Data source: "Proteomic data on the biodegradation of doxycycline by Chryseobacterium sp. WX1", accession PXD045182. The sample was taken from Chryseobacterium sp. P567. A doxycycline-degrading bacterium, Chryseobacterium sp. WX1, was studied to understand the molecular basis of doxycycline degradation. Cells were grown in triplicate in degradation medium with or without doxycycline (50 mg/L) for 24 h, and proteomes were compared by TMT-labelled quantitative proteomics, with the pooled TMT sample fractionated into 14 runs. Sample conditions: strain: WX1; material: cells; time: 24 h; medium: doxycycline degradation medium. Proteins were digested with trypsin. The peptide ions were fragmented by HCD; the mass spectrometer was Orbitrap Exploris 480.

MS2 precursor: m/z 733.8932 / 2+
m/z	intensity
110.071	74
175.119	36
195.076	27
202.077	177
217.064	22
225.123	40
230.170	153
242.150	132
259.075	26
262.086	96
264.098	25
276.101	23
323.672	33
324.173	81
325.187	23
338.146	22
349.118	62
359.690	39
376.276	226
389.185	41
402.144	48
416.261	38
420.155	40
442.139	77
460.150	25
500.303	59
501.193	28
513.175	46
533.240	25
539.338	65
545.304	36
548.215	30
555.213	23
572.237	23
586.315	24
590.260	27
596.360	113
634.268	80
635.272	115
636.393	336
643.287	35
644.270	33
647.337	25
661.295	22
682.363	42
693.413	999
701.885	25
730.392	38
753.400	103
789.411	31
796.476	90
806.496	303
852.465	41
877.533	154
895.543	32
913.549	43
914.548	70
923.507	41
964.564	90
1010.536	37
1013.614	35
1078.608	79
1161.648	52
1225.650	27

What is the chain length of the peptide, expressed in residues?
Number of residues: 11.

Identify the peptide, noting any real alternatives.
{"IQM(ox)NSAIGPYK(tmt)": "90%"}

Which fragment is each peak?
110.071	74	unknown
175.119	36	unknown
195.076	27	unknown
202.077	177	unknown
217.064	22	unknown
225.123	40	b2-NH3
230.170	153	cleaved tag
242.150	132	b2
259.075	26	unknown
262.086	96	int. M(ox)N
264.098	25	unknown
276.101	23	int. QM(ox)
323.672	33	unknown
324.173	81	unknown
325.187	23	b3-CH4SO
338.146	22	unknown
349.118	62	int. M(ox)NS
359.690	39	unknown
376.276	226	y1
389.185	41	b3
402.144	48	unknown
416.261	38	unknown
420.155	40	int. M(ox)NSA
442.139	77	unknown
460.150	25	unknown
500.303	59	unknown
501.193	28	unknown
513.175	46	unknown
533.240	25	unknown
539.338	65	y2
545.304	36	unknown
548.215	30	unknown
555.213	23	unknown
572.237	23	unknown
586.315	24	unknown
590.260	27	b5
596.360	113	unknown
634.268	80	unknown
635.272	115	unknown
636.393	336	y3
643.287	35	b6-H2O
644.270	33	b6-NH3
647.337	25	unknown
661.295	22	b6
682.363	42	unknown
693.413	999	y4
701.885	25	unknown
730.392	38	unknown
753.400	103	unknown
789.411	31	unknown
796.476	90	unknown
806.496	303	y5
852.465	41	unknown
877.533	154	y6
895.543	32	unknown
913.549	43	unknown
914.548	70	unknown
923.507	41	unknown
964.564	90	y7
1010.536	37	unknown
1013.614	35	unknown
1078.608	79	y8
1161.648	52	y9-CH4SO
1225.650	27	y9

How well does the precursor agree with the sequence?
Expected m/z 733.8974; deviation -5.7 ppm.

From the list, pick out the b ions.
b2, b3, b5 and b6.